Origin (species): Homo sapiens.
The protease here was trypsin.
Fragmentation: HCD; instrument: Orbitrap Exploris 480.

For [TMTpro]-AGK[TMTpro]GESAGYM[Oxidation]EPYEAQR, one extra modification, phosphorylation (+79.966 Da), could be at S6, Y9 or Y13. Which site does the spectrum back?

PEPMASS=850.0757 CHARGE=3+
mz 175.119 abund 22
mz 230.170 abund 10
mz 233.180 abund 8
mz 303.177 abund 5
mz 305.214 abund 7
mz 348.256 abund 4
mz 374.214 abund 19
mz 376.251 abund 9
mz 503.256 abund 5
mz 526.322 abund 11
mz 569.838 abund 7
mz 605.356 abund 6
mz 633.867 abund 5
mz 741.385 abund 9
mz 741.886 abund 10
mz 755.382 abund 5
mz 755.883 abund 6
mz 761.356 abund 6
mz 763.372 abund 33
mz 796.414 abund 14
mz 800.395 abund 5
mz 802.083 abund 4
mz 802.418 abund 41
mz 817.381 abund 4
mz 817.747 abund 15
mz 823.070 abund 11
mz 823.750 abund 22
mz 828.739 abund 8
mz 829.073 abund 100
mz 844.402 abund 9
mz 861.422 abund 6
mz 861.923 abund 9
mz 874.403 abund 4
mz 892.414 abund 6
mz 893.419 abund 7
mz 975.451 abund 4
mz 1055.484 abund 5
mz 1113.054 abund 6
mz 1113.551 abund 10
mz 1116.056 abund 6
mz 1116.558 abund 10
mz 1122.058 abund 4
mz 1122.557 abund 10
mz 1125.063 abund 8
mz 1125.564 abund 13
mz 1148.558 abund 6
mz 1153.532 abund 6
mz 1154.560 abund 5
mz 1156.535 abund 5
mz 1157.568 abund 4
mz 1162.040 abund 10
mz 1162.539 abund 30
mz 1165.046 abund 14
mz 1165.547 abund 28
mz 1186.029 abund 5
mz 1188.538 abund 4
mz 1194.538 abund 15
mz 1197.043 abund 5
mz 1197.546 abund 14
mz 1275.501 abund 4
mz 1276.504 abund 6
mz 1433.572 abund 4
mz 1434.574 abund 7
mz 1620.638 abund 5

Evidence: b6++ at 569.838, b7++ at 605.356 and b8++ at 633.867. Fits Y9. Does not fit S6. Checked against y6 at 763.372, y7 at 892.414 and b11++ at 893.419: Y9 fits, no fit for Y13. Site assignment: Y9 ([TMTpro]-AGK[TMTpro]GESAGY[Phospho]M[Oxidation]EPYEAQR).

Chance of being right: 99%
Interpreted peaks:
m/z 763.37: y6
m/z 175.12: y1
m/z 374.21: y3
m/z 526.32: b5++
m/z 844.40: p-NH3+++
m/z 376.25: b1
m/z 828.74: p-CH4SO+++
m/z 893.42: b11++
m/z 1434.57: y12-CH4SO 13C
m/z 569.84: b6++
m/z 305.21: intact tag
m/z 892.41: y7
m/z 605.36: b7++
m/z 1276.50: y10-CH4SO 13C
m/z 755.88: b9++ 13C
m/z 633.87: b8++
m/z 503.26: y4
m/z 755.38: b9++
m/z 303.18: y2
m/z 1275.50: y10-CH4SO
m/z 874.40: y7-H2O
m/z 1433.57: y12-CH4SO
m/z 975.45: y8-CH4SO
m/z 348.26: a1